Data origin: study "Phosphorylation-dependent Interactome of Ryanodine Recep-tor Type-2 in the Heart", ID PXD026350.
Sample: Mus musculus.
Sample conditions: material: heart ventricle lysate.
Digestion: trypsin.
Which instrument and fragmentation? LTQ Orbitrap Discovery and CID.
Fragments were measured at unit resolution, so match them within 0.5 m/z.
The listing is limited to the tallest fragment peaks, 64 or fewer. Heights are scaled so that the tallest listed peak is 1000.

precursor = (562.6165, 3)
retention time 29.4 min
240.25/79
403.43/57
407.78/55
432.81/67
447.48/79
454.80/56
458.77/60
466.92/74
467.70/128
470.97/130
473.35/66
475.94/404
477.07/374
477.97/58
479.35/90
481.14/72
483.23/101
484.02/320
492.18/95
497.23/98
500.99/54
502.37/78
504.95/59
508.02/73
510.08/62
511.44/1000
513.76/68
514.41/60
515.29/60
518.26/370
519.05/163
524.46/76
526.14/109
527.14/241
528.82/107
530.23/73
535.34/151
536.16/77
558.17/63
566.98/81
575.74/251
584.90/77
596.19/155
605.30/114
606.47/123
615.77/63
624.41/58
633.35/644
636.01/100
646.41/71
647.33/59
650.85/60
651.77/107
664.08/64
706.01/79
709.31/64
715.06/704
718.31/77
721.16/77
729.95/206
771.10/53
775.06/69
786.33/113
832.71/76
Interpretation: QEYDEAGPSIVH[Carbamidomethyl]RK (70%); anything else (30%)
Measured neutral mass: 1684.828 Da
Peak annotations:
mz,ion
497.23,y3
596.19,y4
709.31,y5
447.48,y7(2+)
475.94,y8(2+)
511.44,y9(2+)
575.74,y10(2+)
633.35,y11(2+)
715.06,y12(2+)
479.35,y3-H2O
566.98,y10-H2O(2+)
518.26,b4-H2O
718.31,b6-H2O